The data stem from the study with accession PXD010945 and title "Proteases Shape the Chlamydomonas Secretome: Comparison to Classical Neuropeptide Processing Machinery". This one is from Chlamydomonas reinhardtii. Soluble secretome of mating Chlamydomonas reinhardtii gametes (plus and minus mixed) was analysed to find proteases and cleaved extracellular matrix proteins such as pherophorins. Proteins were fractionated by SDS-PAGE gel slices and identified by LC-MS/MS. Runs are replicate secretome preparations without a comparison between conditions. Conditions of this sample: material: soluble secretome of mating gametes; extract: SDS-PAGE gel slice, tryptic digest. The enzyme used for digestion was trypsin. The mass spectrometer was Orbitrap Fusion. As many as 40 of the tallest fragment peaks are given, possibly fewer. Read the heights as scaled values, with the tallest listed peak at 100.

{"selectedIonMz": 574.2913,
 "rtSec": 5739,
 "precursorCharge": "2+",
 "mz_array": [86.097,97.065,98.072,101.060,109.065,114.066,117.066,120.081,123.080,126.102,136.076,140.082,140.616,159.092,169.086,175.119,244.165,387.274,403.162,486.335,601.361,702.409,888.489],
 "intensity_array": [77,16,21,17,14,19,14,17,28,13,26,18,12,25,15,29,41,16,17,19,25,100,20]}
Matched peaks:
- y1, 175.119
- y3, 387.274
- y4, 486.335
- y5, 601.361
- y6, 702.409
- y7, 888.489
- a2, 117.066
- internal DWT, 403.162
- Imm-L/I, 86.097
- Imm-W, 159.092
Assignment: GSDWTDVVLR (firm)
Chemical formula: C50H78N14O17
Calculated monoisotopic mass: 1146.5669 Da
Precursor mass error: +1.0 ppm
Share of listed intensity explained: 57%
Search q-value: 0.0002
Protein: Uncharacterized protein (CHLRE_16g687300v5, A0A2K3CUL8)
Protein positions: 167-176
Protein's organism: Chlamydomonas reinhardtii
Observed mass: 1146.568 Da
Order taken from the database: G1-D3, V8-L9